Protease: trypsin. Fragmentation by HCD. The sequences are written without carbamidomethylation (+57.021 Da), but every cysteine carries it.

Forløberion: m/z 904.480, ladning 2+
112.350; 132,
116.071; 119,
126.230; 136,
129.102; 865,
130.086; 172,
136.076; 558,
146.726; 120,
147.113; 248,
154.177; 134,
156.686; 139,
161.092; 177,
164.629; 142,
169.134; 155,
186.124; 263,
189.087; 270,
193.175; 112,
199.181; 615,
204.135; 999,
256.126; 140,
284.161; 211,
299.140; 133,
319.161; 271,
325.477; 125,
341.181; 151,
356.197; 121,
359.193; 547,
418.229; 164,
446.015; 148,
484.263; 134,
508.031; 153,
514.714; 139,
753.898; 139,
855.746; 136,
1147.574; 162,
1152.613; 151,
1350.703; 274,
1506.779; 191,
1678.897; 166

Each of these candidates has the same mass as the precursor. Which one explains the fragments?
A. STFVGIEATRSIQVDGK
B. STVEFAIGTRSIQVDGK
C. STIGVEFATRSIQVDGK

C: STIGVEFATRSIQVDGK.

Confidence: very high, 99%
Assigned peaks: y(1)-H2O = 129.102 | y(1)-NH3 = 130.086 | y(1) = 147.113 | a(2) = 161.092 | y(2)-H2O = 186.124 | b(2) = 189.087 | y(2) = 204.135 | b(3)-H2O = 284.161 | y(3) = 319.161 | b(4)-H2O = 341.181 | b(4) = 359.193 | y(4) = 418.229 | y(14)^2 = 753.898 | y(12) = 1350.703 | y(14) = 1506.779